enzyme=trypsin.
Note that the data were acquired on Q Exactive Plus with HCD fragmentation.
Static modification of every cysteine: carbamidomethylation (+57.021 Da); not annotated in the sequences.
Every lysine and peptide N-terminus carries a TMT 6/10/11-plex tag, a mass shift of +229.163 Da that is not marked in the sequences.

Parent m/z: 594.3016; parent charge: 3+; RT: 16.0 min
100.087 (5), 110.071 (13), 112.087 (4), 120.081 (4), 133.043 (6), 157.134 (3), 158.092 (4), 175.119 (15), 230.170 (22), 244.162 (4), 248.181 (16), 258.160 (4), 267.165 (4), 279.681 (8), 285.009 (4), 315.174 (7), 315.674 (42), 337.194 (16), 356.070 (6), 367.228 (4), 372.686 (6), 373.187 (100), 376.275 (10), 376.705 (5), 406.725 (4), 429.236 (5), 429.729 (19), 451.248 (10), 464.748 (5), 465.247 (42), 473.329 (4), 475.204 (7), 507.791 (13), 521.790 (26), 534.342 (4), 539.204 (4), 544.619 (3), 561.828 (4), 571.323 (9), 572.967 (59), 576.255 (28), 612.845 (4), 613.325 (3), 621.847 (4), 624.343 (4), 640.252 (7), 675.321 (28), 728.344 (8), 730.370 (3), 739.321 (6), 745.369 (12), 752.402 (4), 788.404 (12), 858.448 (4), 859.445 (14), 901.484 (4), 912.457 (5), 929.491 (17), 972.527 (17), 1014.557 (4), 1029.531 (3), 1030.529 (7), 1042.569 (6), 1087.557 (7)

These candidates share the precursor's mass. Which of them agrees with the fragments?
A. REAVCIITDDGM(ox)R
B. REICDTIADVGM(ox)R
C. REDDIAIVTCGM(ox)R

C, that is, REDDIAIVTCGM(ox)R. Count of matched b and y ions: 3 for A, 3 for B and 17 for C.

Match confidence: 0.99
What each peak is:
- y1, 175.119
- y4, 539.204
- y5, 640.252
- y6, 739.321
- b2^2, 258.160
- b3^2, 315.674
- b4, 745.369
- b4^2, 373.187
- b5, 858.448
- b5^2, 429.729
- b6, 929.491
- b6^2, 465.247
- b7, 1042.569
- b7^2, 521.790
- b8^2, 571.323
- b9^2, 621.847
- b11^2, 730.370
- y1-17, 158.092
- y4-64, 475.204
- y5-64, 576.255
- y6-64, 675.321
- y7-64, 788.404
- y8-64, 859.445
- y9-64, 972.527
- y10-64, 1087.557
- b4-17, 728.344
- b6-17, 912.457
- b9-18^2, 612.845
- precursor-64^3, 572.967
- Imm-R-17, 112.087
- Imm-C(cam), 133.043
- tag ion, 230.170